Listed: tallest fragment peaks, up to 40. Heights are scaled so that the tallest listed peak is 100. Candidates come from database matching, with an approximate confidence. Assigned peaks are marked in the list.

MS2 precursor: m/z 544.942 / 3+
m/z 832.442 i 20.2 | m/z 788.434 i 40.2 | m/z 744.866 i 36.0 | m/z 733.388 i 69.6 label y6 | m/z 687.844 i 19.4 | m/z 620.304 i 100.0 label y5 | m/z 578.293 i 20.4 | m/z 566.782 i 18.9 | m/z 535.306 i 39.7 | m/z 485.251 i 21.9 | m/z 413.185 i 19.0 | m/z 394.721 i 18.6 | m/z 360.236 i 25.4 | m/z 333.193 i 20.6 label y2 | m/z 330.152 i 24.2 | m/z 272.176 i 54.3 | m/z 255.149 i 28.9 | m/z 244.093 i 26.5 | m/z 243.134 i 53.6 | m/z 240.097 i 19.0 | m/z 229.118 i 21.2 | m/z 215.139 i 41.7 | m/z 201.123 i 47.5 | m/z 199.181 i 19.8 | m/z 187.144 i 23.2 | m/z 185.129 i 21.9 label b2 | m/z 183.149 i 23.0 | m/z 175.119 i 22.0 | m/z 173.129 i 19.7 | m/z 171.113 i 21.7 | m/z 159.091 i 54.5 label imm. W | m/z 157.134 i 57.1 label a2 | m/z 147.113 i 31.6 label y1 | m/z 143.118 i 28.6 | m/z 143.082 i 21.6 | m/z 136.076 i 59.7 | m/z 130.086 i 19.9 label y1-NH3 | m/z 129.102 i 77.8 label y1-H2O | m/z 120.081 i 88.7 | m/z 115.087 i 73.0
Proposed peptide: AIQEEETVIGETWK
Estimated confidence: good
Mods: none
Calculated mass: 1631.8043 Da
Cleavages seen: 5 of 13
Protein match: Acetylserotonin O-methyltransferase (NEMVEDRAFT_v1g179511, A7RLU9)
Order taken from the database: A1-I2, Q3-V8, G10-T12

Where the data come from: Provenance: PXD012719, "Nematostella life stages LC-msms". Species of origin: Nematostella vectensis. The peptides result from digestion with trypsin. Peptides were fragmented with HCD and the spectra were recorded on Q Exactive.